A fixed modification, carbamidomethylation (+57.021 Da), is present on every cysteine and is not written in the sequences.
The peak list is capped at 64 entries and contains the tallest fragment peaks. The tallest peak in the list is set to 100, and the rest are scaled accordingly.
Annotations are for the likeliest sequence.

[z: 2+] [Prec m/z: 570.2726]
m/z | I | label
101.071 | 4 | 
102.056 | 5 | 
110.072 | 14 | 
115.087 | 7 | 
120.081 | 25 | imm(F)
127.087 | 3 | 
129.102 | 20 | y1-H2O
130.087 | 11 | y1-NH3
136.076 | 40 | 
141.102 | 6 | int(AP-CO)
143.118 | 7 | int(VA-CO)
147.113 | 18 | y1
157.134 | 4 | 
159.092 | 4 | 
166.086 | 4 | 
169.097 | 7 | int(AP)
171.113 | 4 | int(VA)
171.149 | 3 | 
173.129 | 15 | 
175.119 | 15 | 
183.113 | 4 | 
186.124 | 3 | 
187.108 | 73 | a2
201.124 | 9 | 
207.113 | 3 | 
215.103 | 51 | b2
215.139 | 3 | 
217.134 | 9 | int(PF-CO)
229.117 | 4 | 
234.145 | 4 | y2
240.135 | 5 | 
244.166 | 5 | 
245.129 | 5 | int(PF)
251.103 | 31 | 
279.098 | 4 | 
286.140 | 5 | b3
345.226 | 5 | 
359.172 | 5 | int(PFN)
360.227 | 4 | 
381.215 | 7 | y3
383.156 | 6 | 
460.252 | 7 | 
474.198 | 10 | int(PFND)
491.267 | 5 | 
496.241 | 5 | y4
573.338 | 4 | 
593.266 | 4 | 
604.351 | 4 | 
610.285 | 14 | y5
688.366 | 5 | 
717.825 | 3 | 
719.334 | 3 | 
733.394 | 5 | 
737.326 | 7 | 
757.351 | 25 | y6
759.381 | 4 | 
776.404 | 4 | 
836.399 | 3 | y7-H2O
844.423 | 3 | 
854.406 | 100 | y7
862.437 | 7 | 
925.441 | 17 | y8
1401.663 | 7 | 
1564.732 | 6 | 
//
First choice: DVAPFNDFSK - 99%
Error: +1.0 ppm | Cleavages seen: 8 of 9 | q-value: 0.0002

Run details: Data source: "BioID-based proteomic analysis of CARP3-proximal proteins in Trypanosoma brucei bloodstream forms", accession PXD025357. Organism: Trypanosoma brucei. Digest: trypsin. The instrument in this experiment was Q Exactive. Where isotope peaks gave a fragment's charge, it was converted to its singly charged m/z.